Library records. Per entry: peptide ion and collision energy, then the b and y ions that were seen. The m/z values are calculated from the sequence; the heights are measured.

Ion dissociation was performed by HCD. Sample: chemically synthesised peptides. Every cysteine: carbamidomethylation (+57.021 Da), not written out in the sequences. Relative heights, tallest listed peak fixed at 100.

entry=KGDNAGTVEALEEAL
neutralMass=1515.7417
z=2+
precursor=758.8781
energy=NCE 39
| m/z | RA [%] | Ion |
| ----- | ----- | ----- |
| 943.448 | 100 | b10 |
| 872.411 | 63 | b9 |
| 132.102 | 55 | y1 |
| 743.368 | 39 | b8 |
| 203.139 | 38 | y2 |
| 644.300 | 30 | b7 |
| 1056.532 | 23 | b11 |
| 436.709 | 19 | b9(2+) |
| 372.188 | 13 | b8(2+) |
| 486.231 | 12 | b5 |
| 1185.575 | 10 | b12 |
| 543.252 | 8 | b6 |
| 472.228 | 7 | b10(2+) |
| 301.151 | 6 | b3 |
| 322.654 | 5 | b7(2+) |
| 415.194 | 5 | b4 |
| 332.182 | 2 | y3 |

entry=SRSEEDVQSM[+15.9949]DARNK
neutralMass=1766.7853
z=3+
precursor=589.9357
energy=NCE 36
| m/z | RA [%] | Ion |
| ----- | ----- | ----- |
| 704.285 | 100 | b6 |
| 803.353 | 25 | b7 |
| 488.294 | 17 | y4 |
| 837.388 | 15 | y7 |
| 603.321 | 12 | y5 |
| 589.258 | 9 | b5 |
| 931.412 | 7 | b8 |
| 352.646 | 6 | b6(2+) |
| 460.215 | 5 | b4 |
| 590.275 | 5 | y10(2+) |
| 750.356 | 5 | y6 |
| 419.198 | 3 | y7(2+) |
| 965.447 | 3 | y8 |
| 244.140 | 2 | b2 |
| 244.651 | 2 | y4(2+) |
| 375.682 | 2 | y6(2+) |
| 402.180 | 2 | b7(2+) |
| 417.257 | 2 | y3 |
| 147.113 | 1 | y1 |
| 261.156 | 1 | y2 |
| 295.132 | 1 | b5(2+) |
| 302.164 | 1 | y5(2+) |
| 466.209 | 1 | b8(2+) |
| 754.326 | 1 | b13(2+) |
| 1018.444 | 1 | b9 |

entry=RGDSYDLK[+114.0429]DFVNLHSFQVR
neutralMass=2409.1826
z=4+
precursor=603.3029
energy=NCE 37
| m/z | RA [%] | Ion |
| ----- | ----- | ----- |
| 694.279 | 100 | b6 |
| 636.346 | 58 | y5 |
| 773.405 | 45 | y6 |
| 416.189 | 21 | b4 |
| 1000.532 | 21 | y8 |
| 807.363 | 20 | b7 |
| 681.352 | 18 | y11(2+) |
| 579.252 | 16 | b5 |
| 329.157 | 15 | b3 |
| 387.206 | 14 | y6(2+) |
| 549.314 | 14 | y4 |
| 886.489 | 13 | y7 |
| 550.304 | 12 | y9(2+) |
| 175.119 | 10 | y1 |
| 623.838 | 10 | y10(2+) |
| 500.770 | 8 | y8(2+) |
| 402.246 | 5 | y3 |
| 1099.601 | 5 | y9 |
| 802.421 | 4 | y12(2+) |
| 274.187 | 3 | y2 |
| 443.748 | 3 | y7(2+) |
| 1246.669 | 2 | y10 |
| 1361.696 | 2 | y11 |
| 367.205 | 1 | y9(3+) |
| 525.254 | 1 | b8(2+) |
| 572.978 | 1 | y13(3+) |

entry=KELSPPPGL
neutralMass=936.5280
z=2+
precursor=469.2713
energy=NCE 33
| m/z | RA [%] | Ion |
| ----- | ----- | ----- |
| 286.176 | 100 | y3 |
| 555.314 | 100 | b5 |
| 458.261 | 71 | b4 |
| 383.229 | 69 | y4 |
| 480.282 | 44 | y5 |
| 132.102 | 22 | y1 |
| 806.441 | 21 | b8 |
| 652.366 | 19 | b6 |
| 278.160 | 14 | b5(2+) |
| 371.229 | 9 | b3 |
| 258.145 | 7 | b2 |
| 326.687 | 7 | b6(2+) |
| 189.123 | 3 | y2 |
| 403.724 | 3 | b8(2+) |
| 567.314 | 3 | y6 |
| 229.634 | 2 | b4(2+) |

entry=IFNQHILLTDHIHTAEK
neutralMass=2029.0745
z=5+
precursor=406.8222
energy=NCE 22
| m/z | RA [%] | Ion |
| ----- | ----- | ----- |
| 590.648 | 100 | y15(3+) |
| 582.804 | 82 | y10(2+) |
| 526.262 | 73 | y9(2+) |
| 585.299 | 64 | y5 |
| 639.346 | 50 | y11(2+) |
| 418.225 | 23 | y7(2+) |
| 509.947 | 20 | y13(3+) |
| 147.113 | 11 | y1 |
| 293.153 | 11 | y5(2+) |
| 764.418 | 11 | y13(2+) |
| 261.160 | 9 | b2 |
| 552.634 | 9 | y14(3+) |
| 640.320 | 9 | b5 |
| 695.888 | 9 | y12(2+) |
| 349.695 | 7 | y6(2+) |
| 426.566 | 7 | y11(3+) |
| 224.624 | 5 | y4(2+) |
| 320.664 | 5 | b5(2+) |

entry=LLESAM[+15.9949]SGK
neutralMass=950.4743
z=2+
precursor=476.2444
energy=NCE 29
| m/z | RA [%] | Ion |
| ----- | ----- | ----- |
| 725.313 | 100 | y7 |
| 227.175 | 33 | b2 |
| 596.271 | 32 | y6 |
| 661.323 | 24 | b6 |
| 838.398 | 20 | y8 |
| 291.166 | 6 | y3 |
| 509.239 | 6 | y5 |
| 147.113 | 4 | y1 |
| 419.702 | 4 | y8(2+) |
| 438.202 | 3 | y4 |
| 356.218 | 2 | b3 |

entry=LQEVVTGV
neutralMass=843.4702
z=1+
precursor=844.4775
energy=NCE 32
| m/z | RA [%] | Ion |
| ----- | ----- | ----- |
| 371.193 | 100 | b3 |
| 242.150 | 69 | b2 |
| 470.261 | 54 | b4 |
| 276.155 | 11 | y3 |
| 569.329 | 7 | b5 |
| 375.224 | 4 | y4 |
| 670.377 | 3 | b6 |
| 175.108 | 2 | y2 |
| 727.398 | 2 | b7 |
| 474.292 | 1 | y5 |

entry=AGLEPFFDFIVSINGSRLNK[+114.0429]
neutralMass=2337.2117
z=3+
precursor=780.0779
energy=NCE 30
| m/z | RA [%] | Ion |
| ----- | ----- | ----- |
| 902.480 | 100 | y7 |
| 1102.596 | 86 | y9 |
| 984.521 | 82 | y16(2+) |
| 242.150 | 79 | b3 |
| 371.193 | 54 | b4 |
| 1201.665 | 49 | y10 |
| 788.437 | 48 | y6 |
| 261.156 | 30 | y1 |
| 1015.564 | 28 | y8 |
| 1024.477 | 17 | b9 |
| 375.199 | 14 | y2 |
| 1314.749 | 14 | y11 |
| 731.416 | 12 | y5 |
| 1137.562 | 11 | b10 |
| 451.744 | 7 | y7(2+) |
| 488.283 | 7 | y3 |
| 644.384 | 7 | y4 |
| 601.336 | 6 | y10(2+) |
| 862.460 | 6 | y14(2+) |
| 877.409 | 6 | b8 |
| 1049.042 | 6 | y17(2+) |
| 1461.817 | 6 | y12 |
| 1576.844 | 5 | y13 |
| 129.066 | 4 | b2 |
| 551.802 | 4 | y9(2+) |
| 615.314 | 4 | b6 |
| 788.926 | 4 | y13(2+) |
| 468.245 | 3 | b5 |
| 762.382 | 3 | b7 |
| 935.994 | 3 | y15(2+) |
| 1105.584 | 3 | y18(2+) |

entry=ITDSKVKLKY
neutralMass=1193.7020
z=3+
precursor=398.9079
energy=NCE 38
| m/z | RA [%] | Ion |
| ----- | ----- | ----- |
| 310.176 | 100 | y2 |
| 182.081 | 63 | y1 |
| 551.355 | 55 | y4 |
| 650.424 | 52 | y5 |
| 433.279 | 32 | y7(2+) |
| 423.260 | 30 | y3 |
| 490.792 | 17 | y8(2+) |
| 541.316 | 15 | y9(2+) |
| 865.551 | 15 | y7 |
| 772.456 | 14 | b7 |
| 215.139 | 12 | b2 |
| 778.519 | 12 | y6 |
| 389.763 | 11 | y6(2+) |
| 980.578 | 4 | y8 |
| 545.293 | 3 | b5 |
| 325.715 | 2 | y5(2+) |
| 644.361 | 2 | b6 |